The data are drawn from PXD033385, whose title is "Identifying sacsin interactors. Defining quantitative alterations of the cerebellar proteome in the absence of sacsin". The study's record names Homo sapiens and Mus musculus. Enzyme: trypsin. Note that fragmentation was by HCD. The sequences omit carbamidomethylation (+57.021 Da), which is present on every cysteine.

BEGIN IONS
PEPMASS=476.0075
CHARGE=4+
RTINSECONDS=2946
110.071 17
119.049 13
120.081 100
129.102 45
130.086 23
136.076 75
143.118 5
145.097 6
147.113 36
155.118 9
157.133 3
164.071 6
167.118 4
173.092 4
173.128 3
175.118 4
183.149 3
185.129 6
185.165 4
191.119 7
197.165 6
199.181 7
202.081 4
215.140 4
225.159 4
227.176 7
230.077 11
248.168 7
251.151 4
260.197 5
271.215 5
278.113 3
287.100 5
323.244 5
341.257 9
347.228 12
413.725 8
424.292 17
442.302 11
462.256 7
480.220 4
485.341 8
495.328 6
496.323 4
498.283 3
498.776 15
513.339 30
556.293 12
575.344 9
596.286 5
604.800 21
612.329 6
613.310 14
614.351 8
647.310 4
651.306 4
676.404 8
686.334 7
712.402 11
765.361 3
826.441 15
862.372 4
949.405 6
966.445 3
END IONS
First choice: unknown
Neutral mass: 1900.001 Da